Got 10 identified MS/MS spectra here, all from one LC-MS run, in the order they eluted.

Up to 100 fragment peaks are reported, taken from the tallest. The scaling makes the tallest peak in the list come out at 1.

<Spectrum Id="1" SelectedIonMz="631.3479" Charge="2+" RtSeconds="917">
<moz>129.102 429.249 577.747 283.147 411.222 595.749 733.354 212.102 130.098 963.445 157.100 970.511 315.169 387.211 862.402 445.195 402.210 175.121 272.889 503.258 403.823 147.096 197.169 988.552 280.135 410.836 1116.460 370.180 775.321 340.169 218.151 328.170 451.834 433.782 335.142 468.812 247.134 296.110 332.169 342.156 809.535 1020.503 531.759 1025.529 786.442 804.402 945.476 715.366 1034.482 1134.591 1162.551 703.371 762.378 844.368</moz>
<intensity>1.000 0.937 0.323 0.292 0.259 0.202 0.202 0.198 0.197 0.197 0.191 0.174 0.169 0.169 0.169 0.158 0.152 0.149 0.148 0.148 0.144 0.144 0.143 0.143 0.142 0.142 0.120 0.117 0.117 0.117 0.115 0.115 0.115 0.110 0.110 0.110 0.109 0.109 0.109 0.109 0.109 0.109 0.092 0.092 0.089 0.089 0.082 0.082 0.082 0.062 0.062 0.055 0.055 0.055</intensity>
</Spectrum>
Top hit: KLYAANATPNAK
ID confidence: strong
Error: -1.1 ppm | Matched intensity: 27% | Protein's organism: Corynebacterium glutamicum | Measured neutral mass: 1260.681 Da | Residues the ladder does not order: K1-L2, Y3-A5, N6-T8, P9-N10, A11-K12
Annotated peaks:
129.10	y1-H2O
218.15	y2
315.17	y3-NH3
429.25	y4
715.37	y7
1020.50	y10

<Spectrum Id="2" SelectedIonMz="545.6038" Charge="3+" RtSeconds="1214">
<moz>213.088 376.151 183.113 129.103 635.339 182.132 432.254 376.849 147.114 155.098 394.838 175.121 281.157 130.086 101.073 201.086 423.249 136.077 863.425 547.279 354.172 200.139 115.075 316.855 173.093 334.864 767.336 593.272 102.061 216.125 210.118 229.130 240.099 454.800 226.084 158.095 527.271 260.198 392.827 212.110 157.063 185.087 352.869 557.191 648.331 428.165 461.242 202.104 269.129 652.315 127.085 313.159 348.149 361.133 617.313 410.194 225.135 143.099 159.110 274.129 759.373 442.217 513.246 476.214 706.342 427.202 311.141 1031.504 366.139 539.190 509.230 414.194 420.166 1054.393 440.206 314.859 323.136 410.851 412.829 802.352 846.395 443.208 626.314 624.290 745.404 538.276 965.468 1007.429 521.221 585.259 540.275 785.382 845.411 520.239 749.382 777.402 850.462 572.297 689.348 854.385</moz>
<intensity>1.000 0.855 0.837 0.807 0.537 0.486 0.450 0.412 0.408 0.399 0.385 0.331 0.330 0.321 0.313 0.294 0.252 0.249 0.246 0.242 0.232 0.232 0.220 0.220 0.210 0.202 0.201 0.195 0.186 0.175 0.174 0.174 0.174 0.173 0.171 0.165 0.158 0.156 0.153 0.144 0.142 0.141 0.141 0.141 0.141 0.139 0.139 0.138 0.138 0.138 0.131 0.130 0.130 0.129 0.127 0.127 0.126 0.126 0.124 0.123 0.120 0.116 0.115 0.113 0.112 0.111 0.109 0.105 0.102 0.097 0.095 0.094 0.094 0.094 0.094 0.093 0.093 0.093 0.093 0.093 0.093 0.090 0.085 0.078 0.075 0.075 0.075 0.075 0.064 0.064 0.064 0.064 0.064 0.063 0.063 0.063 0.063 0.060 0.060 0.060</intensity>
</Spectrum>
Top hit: QVAEQNDSKPDYLK
ID confidence: strong
Error: -3.2 ppm | Matched intensity: 21% | Protein's organism: Corynebacterium glutamicum | Measured neutral mass: 1633.790 Da | Residues the ladder does not order: Q1-Q5, N6-D7, S8-K9, D11-Y12
Annotated peaks:
101.07	a1
129.10	y1-H2O
130.09	y1-NH3
136.08	imm(Y)
147.11	y1
200.14	a2
260.20	y2
281.16	b3-H2O
538.28	y4
540.28	y9^2+
635.34	y5
652.32	b6-H2O
767.34	b7-H2O
850.46	y7

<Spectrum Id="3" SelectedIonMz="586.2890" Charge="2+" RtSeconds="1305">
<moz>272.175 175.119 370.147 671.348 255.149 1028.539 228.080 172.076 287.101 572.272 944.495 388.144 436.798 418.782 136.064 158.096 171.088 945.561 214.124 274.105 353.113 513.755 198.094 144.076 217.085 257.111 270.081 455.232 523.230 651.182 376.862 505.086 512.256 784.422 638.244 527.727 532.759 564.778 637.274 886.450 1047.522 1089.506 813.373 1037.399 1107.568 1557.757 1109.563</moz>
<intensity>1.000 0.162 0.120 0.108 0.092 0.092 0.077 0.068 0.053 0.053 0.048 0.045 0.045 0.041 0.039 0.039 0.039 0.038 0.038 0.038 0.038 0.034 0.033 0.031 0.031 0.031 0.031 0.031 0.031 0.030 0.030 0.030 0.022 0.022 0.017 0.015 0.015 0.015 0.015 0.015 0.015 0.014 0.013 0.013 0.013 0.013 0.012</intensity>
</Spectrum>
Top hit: NGDTIVGGADPR
ID confidence: very strong
Error: +0.5 ppm | Matched intensity: 56% | Protein's organism: Corynebacterium glutamicum | Measured neutral mass: 1170.563 Da | Residues the ladder does not order: N1-D3, G7-D10
Annotated peaks:
144.08	a2
175.12	y1
255.15	y2-NH3
272.18	y2
274.11	int(GDT)
287.10	b3
388.14	b4
572.27	y6
671.35	y7
784.42	y8

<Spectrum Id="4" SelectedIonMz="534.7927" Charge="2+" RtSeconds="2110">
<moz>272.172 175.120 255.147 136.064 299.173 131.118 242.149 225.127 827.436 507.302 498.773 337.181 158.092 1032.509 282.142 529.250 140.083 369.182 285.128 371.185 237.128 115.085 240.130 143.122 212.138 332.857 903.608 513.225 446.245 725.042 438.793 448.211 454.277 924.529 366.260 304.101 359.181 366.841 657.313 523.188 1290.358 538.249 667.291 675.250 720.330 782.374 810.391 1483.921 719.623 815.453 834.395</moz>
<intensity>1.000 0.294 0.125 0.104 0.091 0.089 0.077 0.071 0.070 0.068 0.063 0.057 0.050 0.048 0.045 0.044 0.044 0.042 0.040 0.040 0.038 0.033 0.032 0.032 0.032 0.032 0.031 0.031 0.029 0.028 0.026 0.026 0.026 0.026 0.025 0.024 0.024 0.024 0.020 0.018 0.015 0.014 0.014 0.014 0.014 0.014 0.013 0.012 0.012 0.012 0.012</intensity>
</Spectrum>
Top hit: LQGINVGDPR
ID confidence: strong
Error: -1.4 ppm | Matched intensity: 59% | Protein's organism: Corynebacterium glutamicum | Measured neutral mass: 1067.571 Da | Residues the ladder does not order: L1-Q2, I4-D8
Annotated peaks:
158.09	y1-NH3
175.12	y1
225.13	b2-NH3
242.15	b2
255.15	y2-NH3
272.17	y2
282.14	b3-NH3
299.17	b3
369.18	y3-H2O
827.44	y8

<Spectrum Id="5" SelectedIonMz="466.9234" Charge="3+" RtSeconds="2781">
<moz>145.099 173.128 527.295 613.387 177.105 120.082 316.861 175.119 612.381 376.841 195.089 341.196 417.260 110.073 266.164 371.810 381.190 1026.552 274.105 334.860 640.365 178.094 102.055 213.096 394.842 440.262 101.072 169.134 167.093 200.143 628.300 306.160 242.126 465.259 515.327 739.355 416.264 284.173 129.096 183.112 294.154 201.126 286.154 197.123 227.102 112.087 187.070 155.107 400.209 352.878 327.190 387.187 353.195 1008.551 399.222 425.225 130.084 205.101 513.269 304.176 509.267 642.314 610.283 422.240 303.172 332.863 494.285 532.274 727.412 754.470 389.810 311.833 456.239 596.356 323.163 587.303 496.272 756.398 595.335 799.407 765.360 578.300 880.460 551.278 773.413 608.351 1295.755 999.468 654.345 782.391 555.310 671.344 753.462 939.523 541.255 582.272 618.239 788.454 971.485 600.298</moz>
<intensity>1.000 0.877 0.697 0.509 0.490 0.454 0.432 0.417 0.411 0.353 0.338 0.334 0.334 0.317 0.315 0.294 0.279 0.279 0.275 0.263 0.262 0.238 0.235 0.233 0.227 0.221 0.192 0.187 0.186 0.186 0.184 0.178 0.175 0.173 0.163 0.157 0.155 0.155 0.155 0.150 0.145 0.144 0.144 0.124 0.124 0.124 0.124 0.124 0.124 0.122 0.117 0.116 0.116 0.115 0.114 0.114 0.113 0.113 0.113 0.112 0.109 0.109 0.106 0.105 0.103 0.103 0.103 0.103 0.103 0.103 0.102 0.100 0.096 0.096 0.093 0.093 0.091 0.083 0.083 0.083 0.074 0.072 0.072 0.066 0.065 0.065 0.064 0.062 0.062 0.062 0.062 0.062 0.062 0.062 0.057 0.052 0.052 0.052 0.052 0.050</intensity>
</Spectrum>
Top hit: TASISGEIISVGHK
ID confidence: very strong
Error: -2.2 ppm | Matched intensity: 27% | Protein's organism: Corynebacterium glutamicum | Measured neutral mass: 1397.748 Da | Residues the ladder does not order: T1-I4, G6-E7, H13-K14
Annotated peaks:
102.06	imm(E)
110.07	imm(H)
130.08	y1-NH3
145.10	a2
274.11	int(SGE)
284.17	y2
294.15	int(VGH)
341.20	y3
381.19	int(SVGH)
387.19	int(ISGE)
440.26	y4
527.30	y5
628.30	b7-H2O
640.37	y6
753.46	y7
939.52	y9
1008.55	y10-H2O
1026.55	y10

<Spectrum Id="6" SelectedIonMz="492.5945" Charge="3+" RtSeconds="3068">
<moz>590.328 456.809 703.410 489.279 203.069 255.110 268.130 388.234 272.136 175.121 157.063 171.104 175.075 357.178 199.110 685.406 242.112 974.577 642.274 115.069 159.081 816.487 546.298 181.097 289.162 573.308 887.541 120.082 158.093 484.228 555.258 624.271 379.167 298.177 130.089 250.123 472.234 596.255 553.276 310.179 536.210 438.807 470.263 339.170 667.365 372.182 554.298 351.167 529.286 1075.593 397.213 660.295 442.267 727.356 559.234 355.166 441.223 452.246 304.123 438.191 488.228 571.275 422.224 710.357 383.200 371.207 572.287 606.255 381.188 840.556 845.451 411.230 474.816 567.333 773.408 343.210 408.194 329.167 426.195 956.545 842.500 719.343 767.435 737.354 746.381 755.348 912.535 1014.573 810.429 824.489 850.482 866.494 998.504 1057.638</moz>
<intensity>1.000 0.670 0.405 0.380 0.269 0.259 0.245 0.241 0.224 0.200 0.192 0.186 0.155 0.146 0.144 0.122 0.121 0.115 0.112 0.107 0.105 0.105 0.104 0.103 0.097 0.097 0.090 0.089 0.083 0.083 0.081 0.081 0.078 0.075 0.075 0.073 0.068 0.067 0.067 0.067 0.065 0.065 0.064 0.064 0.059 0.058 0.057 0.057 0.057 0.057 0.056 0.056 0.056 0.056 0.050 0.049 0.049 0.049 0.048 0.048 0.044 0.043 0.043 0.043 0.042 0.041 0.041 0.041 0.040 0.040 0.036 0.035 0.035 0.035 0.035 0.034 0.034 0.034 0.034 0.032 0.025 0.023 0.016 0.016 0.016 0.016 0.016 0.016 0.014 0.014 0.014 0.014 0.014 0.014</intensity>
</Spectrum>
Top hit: SDTPTSALITTVNR
ID confidence: very strong
Error: -0.7 ppm | Matched intensity: 48% | Protein's organism: Corynebacterium glutamicum | Measured neutral mass: 1474.762 Da | Residues the ladder does not order: S1-D2, T3-P4
Annotated peaks:
158.09	y1-NH3
175.08	a2
175.12	y1
181.10	int(TP-H2O)
199.11	int(TP)
203.07	b2
272.14	y2-NH3
289.16	y2
343.21	y6-H2O^2+
357.18	int(PTSA)
371.21	y3-NH3
388.23	y3
470.26	int(PTSAL)
489.28	y4
573.31	y5-NH3
590.33	y5
642.27	b7-H2O
660.30	b7
685.41	y6-H2O
703.41	y6
755.35	b8-H2O
816.49	y7
887.54	y8
956.55	y9-H2O
974.58	y9
1075.59	y10

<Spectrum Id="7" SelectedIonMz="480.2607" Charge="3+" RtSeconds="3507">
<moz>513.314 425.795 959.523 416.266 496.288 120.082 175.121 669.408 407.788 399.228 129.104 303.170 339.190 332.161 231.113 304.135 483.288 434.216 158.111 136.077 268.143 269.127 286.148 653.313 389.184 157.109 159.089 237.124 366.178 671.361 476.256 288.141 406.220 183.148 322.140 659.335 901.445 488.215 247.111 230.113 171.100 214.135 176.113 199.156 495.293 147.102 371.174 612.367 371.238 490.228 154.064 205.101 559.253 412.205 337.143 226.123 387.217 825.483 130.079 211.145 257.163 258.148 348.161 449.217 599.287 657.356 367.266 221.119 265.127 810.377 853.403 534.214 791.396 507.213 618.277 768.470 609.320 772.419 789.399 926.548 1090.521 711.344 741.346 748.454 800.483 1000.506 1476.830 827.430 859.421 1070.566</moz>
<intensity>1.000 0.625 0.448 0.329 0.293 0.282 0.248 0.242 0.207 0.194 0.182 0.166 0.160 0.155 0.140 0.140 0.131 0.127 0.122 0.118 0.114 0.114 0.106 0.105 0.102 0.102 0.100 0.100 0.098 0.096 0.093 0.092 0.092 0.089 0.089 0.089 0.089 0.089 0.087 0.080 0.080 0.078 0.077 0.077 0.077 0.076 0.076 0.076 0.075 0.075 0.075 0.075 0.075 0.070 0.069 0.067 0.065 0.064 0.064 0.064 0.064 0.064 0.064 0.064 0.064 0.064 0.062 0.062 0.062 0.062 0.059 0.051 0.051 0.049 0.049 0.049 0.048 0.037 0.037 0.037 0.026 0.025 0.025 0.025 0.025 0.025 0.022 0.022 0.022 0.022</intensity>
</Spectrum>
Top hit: FTTYTGVGVPLQR
ID confidence: very strong
Error: -0.9 ppm | Matched intensity: 36% | Protein's organism: Corynebacterium glutamicum | Measured neutral mass: 1437.760 Da | Residues the ladder does not order: F1-Y4, G8-V9, L11-Q12
Annotated peaks:
120.08	imm(F)
136.08	imm(Y)
157.11	y1-H2O
175.12	y1
231.11	b2-H2O
257.16	y4^2+
258.15	int(TGV)
286.15	y2-NH3
322.14	int(YTG)
332.16	b3-H2O
399.23	y3-NH3
416.27	y3
496.29	y4-NH3
513.31	y4
669.41	y6
768.47	y7
825.48	y8
926.55	y9

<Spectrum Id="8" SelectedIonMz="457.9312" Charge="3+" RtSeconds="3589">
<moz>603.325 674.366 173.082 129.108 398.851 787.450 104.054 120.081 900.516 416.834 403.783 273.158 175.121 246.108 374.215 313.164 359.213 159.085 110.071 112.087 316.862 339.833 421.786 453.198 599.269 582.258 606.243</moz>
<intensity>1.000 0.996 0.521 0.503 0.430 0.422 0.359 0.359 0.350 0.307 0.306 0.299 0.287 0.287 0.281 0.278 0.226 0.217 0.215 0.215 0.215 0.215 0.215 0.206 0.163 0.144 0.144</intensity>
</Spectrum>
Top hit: MNIIILAGGEGKR
ID confidence: strong
Error: +1.0 ppm | Matched intensity: 36% | Protein's organism: Corynebacterium glutamicum | Measured neutral mass: 1370.772 Da | Residues the ladder does not order: M1-I5, G8-K12
Annotated peaks:
104.05	imm(M)
112.09	imm(R-NH3)
175.12	y1
603.33	y6
674.37	y7
787.45	y8

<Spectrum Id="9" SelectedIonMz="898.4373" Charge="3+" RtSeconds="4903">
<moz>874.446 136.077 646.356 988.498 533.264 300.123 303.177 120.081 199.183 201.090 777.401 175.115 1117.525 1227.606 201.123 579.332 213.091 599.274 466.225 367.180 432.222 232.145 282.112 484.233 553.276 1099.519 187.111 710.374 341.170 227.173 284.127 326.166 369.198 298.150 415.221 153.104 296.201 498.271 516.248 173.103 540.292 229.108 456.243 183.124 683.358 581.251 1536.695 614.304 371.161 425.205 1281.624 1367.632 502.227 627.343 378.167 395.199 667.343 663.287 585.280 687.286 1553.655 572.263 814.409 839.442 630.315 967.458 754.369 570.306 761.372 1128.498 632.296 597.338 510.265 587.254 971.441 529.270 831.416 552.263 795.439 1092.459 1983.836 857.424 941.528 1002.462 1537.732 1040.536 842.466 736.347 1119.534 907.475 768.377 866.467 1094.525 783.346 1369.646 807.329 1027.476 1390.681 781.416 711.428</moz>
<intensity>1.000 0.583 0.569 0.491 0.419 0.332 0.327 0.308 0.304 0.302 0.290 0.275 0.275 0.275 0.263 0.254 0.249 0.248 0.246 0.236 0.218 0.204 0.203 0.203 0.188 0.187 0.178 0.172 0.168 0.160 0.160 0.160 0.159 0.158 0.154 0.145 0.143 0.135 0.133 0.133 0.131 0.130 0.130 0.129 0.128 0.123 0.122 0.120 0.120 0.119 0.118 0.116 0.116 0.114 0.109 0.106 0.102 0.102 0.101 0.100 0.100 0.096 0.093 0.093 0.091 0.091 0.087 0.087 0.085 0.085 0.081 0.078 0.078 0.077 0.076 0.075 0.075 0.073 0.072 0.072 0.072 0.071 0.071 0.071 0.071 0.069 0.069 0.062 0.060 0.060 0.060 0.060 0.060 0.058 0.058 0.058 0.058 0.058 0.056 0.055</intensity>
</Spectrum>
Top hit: ILSVDSLPDSLADSYENPMLTEAGR
ID confidence: strong
Error: -0.0 ppm | Matched intensity: 40% | Protein's organism: Corynebacterium glutamicum | Measured neutral mass: 2692.290 Da | Residues the ladder does not order: S3-D13, S14-Y15, G24-R25
Annotated peaks:
136.08	imm(Y)
199.18	a2
227.17	b2
232.15	y2
296.20	b3-H2O
300.12	int(PDS)
303.18	y3
415.22	int(LSVD)
432.22	y4
516.25	y5-NH3
533.26	y5
599.27	int(PDSLAD)
632.30	y11-NH3^2+
646.36	y6
777.40	y7
857.42	y8-NH3
874.45	y8
988.50	y9
1099.52	y10-H2O
1117.53	y10
1281.62	y24-H2O^2+
1367.63	y12

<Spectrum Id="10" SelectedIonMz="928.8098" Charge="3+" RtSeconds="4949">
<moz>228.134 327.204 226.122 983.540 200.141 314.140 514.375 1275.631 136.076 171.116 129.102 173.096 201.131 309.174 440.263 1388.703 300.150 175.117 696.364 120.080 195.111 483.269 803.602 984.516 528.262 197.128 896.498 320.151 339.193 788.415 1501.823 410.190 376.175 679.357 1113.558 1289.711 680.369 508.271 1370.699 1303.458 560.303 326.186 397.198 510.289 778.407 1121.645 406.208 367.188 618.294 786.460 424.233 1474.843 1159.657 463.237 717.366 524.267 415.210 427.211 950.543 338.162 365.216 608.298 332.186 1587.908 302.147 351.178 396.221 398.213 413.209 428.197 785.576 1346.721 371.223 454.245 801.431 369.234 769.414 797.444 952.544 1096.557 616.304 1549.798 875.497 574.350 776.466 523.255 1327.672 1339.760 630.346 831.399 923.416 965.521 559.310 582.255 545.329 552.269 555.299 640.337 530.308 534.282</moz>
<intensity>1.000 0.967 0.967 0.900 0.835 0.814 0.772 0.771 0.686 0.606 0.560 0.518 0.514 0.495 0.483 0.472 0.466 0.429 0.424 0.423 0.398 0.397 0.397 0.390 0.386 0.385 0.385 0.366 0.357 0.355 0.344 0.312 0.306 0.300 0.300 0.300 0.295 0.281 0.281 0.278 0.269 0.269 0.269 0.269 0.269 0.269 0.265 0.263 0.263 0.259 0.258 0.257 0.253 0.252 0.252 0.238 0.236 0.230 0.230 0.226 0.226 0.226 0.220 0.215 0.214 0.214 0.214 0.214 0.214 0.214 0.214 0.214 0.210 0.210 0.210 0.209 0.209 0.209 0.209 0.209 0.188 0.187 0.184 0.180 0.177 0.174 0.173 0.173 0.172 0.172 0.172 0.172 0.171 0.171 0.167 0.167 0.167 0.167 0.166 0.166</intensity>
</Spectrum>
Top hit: NLVSMVPQTPTDILYESTVHAELAR
ID confidence: strong
Error: -3.2 ppm | Matched intensity: 27% | Protein's organism: Corynebacterium glutamicum | Measured neutral mass: 2783.408 Da | Residues the ladder does not order: N1-L2, S4-D12, Y15-E16, T18-H20, A21-A24
Annotated peaks:
136.08	imm(Y)
175.12	y1
200.14	a2
228.13	b2
327.20	b3
396.22	b4-H2O
483.27	y9-H2O^2+
559.31	y5
679.36	y6-NH3
778.41	y7-NH3
896.50	y8
965.52	y9-H2O
983.54	y9
1113.56	b20^2+
1275.63	y11
1370.70	y12-H2O
1388.70	y12
1501.82	y13

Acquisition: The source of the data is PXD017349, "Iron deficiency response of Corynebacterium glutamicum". In terms of species, the sample is from Corynebacterium glutamicum ATCC 13032. Sample details: strain: ATCC 13032; genotype: wild type; material: cells; medium: glucose minimal medium; time: late exponential phase; treatment: regular iron; dose: 36 µM iron. Digested with trypsin. These spectra were measured on TripleTOF 6600.